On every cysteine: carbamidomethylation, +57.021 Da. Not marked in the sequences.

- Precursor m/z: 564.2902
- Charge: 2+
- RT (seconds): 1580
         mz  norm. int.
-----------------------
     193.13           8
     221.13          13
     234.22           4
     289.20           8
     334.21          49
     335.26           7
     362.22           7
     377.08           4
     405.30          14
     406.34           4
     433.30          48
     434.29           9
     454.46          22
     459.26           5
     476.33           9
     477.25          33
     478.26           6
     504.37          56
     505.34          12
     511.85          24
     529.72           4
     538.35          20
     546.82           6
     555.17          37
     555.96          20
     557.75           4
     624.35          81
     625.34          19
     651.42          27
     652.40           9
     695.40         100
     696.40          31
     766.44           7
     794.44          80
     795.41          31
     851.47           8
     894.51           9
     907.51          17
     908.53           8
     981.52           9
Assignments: y2 = 234.22, y3 = 362.22, y4 = 477.25, y5 = 624.35, y6 = 695.40, y7 = 794.44, y8 = 907.51, y8 2+ = 454.46, b2 = 221.13, b3 = 334.21, b4 = 433.30, b5 = 504.37, b6 = 651.42, b7 = 766.44, b8 = 894.51, b9 = 981.52, y4-H2O = 459.26, a2 = 193.13, a4 = 405.30, a5 = 476.33, prec-H2O 2+ = 555.17, b4 isotope = 434.29, y4 isotope = 478.26, b5 isotope = 505.34, y5 isotope = 625.34, b6 isotope = 652.40, y6 isotope = 696.40, y7 isotope = 795.41, y8 isotope = 908.53
Interpretation: GYIVAFDQSK
Probability correct: 99%
Other candidates: -
PTMs: none | Chemical formula: C52H78N12O16 | Mass error: -0.0 ppm | Explained intensity: 87% | Bonds covered: 8 of 9 | Precursor neutral mass: 1126.566 Da | Residues whose order the peaks leave open: G1-Y2

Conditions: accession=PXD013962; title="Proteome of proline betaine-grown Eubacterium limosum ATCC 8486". Sample from Eubacterium limosum. Enzyme used for proteolysis: trypsin. Recorded on Orbitrap Fusion. The fragment scans are low resolution (about ±0.5 m/z).